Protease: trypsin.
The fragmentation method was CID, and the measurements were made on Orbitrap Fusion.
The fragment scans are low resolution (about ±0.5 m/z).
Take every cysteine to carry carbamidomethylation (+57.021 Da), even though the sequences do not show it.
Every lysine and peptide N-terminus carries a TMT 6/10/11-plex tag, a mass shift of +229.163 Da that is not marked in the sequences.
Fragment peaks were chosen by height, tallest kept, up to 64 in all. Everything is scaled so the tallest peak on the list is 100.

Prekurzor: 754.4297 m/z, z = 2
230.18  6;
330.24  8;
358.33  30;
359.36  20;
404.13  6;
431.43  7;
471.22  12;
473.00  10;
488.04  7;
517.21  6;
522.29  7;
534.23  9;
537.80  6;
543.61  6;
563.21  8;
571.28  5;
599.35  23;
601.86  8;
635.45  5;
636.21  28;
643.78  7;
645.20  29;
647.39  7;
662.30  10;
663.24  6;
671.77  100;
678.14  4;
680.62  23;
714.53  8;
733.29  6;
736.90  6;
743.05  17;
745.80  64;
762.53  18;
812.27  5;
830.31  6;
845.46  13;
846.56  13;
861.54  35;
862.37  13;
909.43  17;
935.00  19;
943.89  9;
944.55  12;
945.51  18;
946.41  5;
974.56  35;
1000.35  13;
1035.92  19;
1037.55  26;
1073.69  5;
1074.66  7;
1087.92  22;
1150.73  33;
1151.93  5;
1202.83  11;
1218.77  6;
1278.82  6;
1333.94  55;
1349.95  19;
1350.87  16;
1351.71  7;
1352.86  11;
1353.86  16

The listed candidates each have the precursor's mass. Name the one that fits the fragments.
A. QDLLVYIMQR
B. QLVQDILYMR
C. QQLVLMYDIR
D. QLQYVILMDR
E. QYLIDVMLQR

D fits best.

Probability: 99%
Identified fragments: [(534.23, "y(4)"), (647.39, "y(5)"), (909.43, "y(7)"), (1037.55, "y(8)"), (1150.73, "y(9)"), (358.33, "b(1)"), (471.22, "b(2)"), (599.35, "b(3)"), (762.53, "b(4)"), (861.54, "b(5)"), (974.56, "b(6)"), (1087.92, "b(7)"), (1218.77, "b(8)"), (1333.94, "b(9)"), (404.13, "y(3)-NH3"), (517.21, "y(4)-NH3"), (330.24, "a(1)"), (571.28, "a(3)"), (745.80, "p-H2O^2+"), (862.37, "b(5) isotope"), (1151.93, "y(9) isotope")]